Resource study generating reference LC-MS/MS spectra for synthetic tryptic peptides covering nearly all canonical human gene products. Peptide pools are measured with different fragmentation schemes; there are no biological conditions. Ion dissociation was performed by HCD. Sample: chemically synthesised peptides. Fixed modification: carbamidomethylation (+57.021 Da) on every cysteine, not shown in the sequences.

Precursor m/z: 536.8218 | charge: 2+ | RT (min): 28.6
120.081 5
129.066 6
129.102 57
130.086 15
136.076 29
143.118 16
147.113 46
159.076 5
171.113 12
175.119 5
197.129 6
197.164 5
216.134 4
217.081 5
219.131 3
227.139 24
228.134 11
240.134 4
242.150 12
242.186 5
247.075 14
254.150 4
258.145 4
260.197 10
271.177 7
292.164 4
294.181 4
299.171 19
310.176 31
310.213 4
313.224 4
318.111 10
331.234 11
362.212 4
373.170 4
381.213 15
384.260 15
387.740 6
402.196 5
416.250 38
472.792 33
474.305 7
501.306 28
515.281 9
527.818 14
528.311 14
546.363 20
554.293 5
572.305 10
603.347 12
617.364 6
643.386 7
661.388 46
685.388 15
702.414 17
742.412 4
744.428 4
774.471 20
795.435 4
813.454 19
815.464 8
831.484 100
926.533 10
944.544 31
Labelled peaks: 147.113 [y1], 260.197 [y2], 331.234 [y3], 546.363 [y5], 661.388 [y6], 774.471 [y7], 387.740 [y7++], 416.250 [y8++], 472.792 [y9++], 501.306 [y10++], 129.066 [b2], 242.150 [b3], 299.171 [b4], 742.412 [b8], 813.454 [b9], 926.533 [b10], 129.102 [y1-H2O], 130.086 [y1-NH3], 242.186 [y2-H2O], 313.224 [y3-H2O], 795.435 [b9-H2O], 271.177 [a4], 527.818 [precursor-H2O++], 528.311 [precursor-NH3++], 143.118 [internal GL-CO], 171.113 [internal GL], 216.134 [internal SK], 228.134 [internal GLG], 373.170 [internal GLDS], 402.196 [internal DSKA]
What it could be:
1) AGLGLDSKALK: 0.99
Mods: none | Error: +0.2 ppm | Explained intensity: 54% | Precursor neutral mass: 1071.629 Da | Residues whose order the peaks leave open: S7-K8